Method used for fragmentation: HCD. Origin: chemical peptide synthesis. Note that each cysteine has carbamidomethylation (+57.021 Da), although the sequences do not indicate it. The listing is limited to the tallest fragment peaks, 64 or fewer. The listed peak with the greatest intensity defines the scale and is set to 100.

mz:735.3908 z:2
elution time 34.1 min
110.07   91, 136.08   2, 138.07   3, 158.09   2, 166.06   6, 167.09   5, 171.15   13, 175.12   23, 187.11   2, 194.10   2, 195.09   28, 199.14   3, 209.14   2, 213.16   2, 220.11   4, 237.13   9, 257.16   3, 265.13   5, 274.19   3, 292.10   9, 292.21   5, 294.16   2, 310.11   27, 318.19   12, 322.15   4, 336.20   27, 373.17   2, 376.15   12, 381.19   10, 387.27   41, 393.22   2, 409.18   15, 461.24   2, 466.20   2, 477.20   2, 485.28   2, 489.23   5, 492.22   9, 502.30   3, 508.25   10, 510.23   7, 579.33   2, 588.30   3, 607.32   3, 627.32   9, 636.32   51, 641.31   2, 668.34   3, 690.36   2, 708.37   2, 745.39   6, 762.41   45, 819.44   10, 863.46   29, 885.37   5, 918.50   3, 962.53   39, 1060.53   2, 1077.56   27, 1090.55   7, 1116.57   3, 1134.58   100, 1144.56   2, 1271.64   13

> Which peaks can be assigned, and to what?
1134.58 (y10) | 110.07 (imm H) | 636.32 (y11^2+) | 762.41 (y6) | 387.27 (y3) | 962.53 (y8) | 863.46 (y7) | 195.09 (int HG) | 310.11 (int HGD) | 336.20 (b3) | 1077.56 (y9) | 175.12 (y1) | 409.18 (int VHGD) | 1271.64 (y11) | 171.15 (a2) | 318.19 (b3-H2O) | 376.15 (int PYD) | 508.25 (b5) | 237.13 (int VH) | 627.32 (y11-H2O^2+) | 745.39 (y6-NH3) | 489.23 (int PYDL) | 167.09 (int HG-CO) | 607.32 (b6) | 502.30 (y4) | 257.16 (y2-NH3) | 588.30 (int PYDLV) | 1116.57 (y10-H2O) | 274.19 (y2) | 199.14 (b2) | 136.08 (imm Y) | 690.36 (b7-H2O) | 209.14 (int VH-CO) | 461.24 (int VTPY) | 485.28 (y4-NH3) | 579.33 (a6) | 477.20 (int TPYD) | 1060.53 (y9-NH3) | 158.09 (y1-NH3) | 393.22 (b4) | 373.17 (int GDVT) | 708.37 (b7) | 213.16 (int LV) | 294.16 (int VHG)

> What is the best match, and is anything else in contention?
VVHGDVTPYDLVR
Match confidence: 99%

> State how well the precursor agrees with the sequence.
Theoretical m/z = 735.3910, thus error = -0.3 ppm.

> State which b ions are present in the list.
b2, b3, b4, b5, b6 and b7.

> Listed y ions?
y1, y2, y3, y4, y6, y7, y8, y9, y10 and y11.

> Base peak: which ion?
Assignment for m/z 1134.58: y10, i.e. the last 10 residues (GDVTPYDLVR), charge 1+.